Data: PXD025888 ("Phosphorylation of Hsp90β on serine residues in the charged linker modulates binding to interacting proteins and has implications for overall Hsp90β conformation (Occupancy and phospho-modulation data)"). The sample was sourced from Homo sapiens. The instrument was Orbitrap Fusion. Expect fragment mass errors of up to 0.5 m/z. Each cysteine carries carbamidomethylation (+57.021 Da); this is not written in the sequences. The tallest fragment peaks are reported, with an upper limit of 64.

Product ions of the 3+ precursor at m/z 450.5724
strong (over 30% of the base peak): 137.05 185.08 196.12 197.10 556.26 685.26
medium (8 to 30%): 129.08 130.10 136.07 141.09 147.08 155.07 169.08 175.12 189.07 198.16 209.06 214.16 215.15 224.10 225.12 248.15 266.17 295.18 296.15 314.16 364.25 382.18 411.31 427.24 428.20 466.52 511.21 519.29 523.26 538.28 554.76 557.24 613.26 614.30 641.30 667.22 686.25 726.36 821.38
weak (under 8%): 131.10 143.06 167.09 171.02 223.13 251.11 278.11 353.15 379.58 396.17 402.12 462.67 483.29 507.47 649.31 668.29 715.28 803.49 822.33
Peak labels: 185.08 = y1; 314.16 = y2; 427.24 = y3; 556.26 = y4; 685.26 = y5; 821.38 = y6; 411.31 = y6(2+); 554.76 = y9(2+); 462.67 = b8(2+); 167.09 = y1-H2O; 538.28 = y4-H2O; 803.49 = y6-H2O; 224.10 = b2-H2O; 295.18 = b3-H2O; 382.18 = b4-H2O; 214.16 = a2 or y3(2+); 428.20 = y3+i; 557.24 = y4+i; 686.25 = y5+i; 822.33 = y6+i
Best match: QIASEK(+8.01)EEIER(+10.01) (confidence 0.99)
Molecular formula: C43[13C]12H94N10[15N]6O22
Monoisotopic mass: 1348.6953 Da
Precursor error: +0.0 ppm
Bonds covered: 7 of 10
Organism: Homo sapiens
Observed mass: 1348.695 Da